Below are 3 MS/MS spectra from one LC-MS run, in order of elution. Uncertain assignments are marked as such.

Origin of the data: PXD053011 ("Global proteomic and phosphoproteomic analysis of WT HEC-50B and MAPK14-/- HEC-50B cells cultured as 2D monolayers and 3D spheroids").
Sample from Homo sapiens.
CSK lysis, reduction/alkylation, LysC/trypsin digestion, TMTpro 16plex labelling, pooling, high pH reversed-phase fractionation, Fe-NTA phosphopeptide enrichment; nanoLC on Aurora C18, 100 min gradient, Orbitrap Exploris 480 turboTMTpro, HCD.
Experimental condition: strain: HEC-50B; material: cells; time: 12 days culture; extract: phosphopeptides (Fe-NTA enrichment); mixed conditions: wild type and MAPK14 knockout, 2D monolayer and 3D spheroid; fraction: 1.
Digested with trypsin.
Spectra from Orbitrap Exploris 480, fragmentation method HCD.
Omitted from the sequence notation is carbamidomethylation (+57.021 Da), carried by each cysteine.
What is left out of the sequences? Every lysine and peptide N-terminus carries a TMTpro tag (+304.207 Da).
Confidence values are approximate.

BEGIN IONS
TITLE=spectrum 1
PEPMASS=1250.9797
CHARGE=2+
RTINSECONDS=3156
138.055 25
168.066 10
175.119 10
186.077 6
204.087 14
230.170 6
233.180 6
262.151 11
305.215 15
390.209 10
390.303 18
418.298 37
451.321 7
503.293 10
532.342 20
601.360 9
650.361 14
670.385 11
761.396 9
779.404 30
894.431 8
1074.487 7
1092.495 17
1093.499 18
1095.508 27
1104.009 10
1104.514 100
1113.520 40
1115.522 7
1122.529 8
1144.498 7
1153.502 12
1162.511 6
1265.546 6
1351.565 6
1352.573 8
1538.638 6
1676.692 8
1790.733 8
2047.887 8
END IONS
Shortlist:
1) INS(+79.97)S(+79.97)GESGDES(+79.97)DEFLQSR | 75%
2) INS(+79.97)S(+79.97)GES(+79.97)GDESDEFLQSR | 15%
3) INS(+79.97)SGES(+79.97)GDES(+79.97)DEFLQSR | 10%
The fragments leave the site open.
Labelled peaks for the leading candidate: y1 at 175.119; y2 at 262.151; intact tag at 305.215; y3 at 390.209; a1 at 390.303; b1 at 418.298; y4 at 503.293; b2 at 532.342; b3-H3PO4 at 601.360; y5 at 650.361; y6-H2O at 761.396; y6 at 779.404; y7 at 894.431; y9-H3PO4 at 1092.495; y9-H3PO4 isotope at 1093.499; y12-H3PO4 at 1351.565; y12-H3PO4 isotope at 1352.573

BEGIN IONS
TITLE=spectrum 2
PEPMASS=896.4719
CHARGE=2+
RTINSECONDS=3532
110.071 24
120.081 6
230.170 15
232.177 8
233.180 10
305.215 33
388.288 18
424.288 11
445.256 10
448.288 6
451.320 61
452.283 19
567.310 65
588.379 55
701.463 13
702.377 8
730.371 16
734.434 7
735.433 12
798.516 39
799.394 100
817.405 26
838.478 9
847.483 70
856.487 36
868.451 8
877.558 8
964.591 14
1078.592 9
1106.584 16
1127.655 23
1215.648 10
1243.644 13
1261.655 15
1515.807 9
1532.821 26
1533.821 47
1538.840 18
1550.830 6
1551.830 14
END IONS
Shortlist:
1) FDYS(+79.97)PPLHK | 99%
Elemental formula: C69[13C]14H125N14[15N]4O23P
Calculated mass: 1790.9254 Da
Labelled peaks: imm. H at 110.071; imm. F at 120.081; intact tag at 305.215; a1 at 424.288; internal-PPLH at 445.256; y5++ at 448.288; y1 at 451.320; b1 at 452.283; b2 at 567.310; y2 at 588.379; y3 at 701.463; a3 at 702.377; b3 at 730.371; y4 at 798.516; b4-H3PO4 at 799.394; prec-H3PO4++ at 847.483; y6-H3PO4 at 964.591; b7-H3PO4 at 1106.584; y7-H3PO4 at 1127.655; b8-H3PO4 at 1243.644

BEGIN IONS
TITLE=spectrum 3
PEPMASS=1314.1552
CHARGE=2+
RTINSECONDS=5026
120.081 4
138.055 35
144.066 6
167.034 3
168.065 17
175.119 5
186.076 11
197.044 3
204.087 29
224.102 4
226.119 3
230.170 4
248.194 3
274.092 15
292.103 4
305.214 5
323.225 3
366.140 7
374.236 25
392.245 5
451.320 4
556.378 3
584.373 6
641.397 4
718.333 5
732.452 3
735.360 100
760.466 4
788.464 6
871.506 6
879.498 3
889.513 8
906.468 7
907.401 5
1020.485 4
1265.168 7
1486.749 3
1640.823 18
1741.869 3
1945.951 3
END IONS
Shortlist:
1) S(+79.97)PIGFTPGPQQLLGDPFQGMR | 90%
Elemental formula: C109[13C]7H181N28[15N]2O35PS
Calculated mass: 2626.2940 Da
Labelled peaks: imm. F at 120.081; y1 at 175.119; internal-PQ at 226.119; intact tag at 305.214; b3-H3PO4 at 584.373; b4-H3PO4 at 641.397; y6-NH3 at 718.333; y6 at 735.360; b5-H3PO4 at 788.464; b6-H3PO4 at 889.513; y8 at 907.401; y9 at 1020.485; prec-H3PO4++ at 1265.168; y13 at 1486.749; y15 at 1640.823; y16 at 1741.869; y18 at 1945.951